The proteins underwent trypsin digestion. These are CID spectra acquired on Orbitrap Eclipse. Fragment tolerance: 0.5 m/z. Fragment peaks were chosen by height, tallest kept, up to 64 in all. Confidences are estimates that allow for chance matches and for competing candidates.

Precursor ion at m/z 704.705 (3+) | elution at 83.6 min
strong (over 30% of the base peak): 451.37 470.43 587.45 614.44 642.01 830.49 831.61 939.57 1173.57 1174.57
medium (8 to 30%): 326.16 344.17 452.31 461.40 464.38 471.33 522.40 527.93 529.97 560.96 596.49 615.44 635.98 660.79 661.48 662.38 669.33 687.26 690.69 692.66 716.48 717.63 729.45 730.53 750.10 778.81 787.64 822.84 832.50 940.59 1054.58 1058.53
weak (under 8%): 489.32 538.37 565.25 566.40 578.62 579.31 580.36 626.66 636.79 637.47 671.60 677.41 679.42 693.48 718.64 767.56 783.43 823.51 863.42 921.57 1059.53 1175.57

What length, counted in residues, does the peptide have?
12 residues long.

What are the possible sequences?
(+304.21)-FTYNPMDPLDYK(+304.21) (99%)

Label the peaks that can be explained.
451.37 is y1, 614.44 is y2, 729.45 is y3, 939.57 is y5, 470.43 is y5^2+, 1054.58 is y6, 527.93 is y6^2+, 642.01 is y8^2+, 716.48 is b3, 830.49 is b4, 464.38 is b5^2+, 1058.53 is b6, 529.97 is b6^2+, 1173.57 is b7, 587.45 is b7^2+, 635.98 is b8^2+, 692.66 is b9^2+, 750.10 is b10^2+, 831.61 is b11^2+, 596.49 is y2-H2O, 921.57 is y5-H2O, 615.44 is y2 isotope, 730.53 is y3 isotope, 940.59 is y5 isotope, 1059.53 is b6 isotope, 1174.57 is b7 isotope

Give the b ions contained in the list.
b3, b4, b5, b6, b7, b8, b9, b10 and b11.

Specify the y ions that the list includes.
y1, y2, y3, y5, y6 and y8.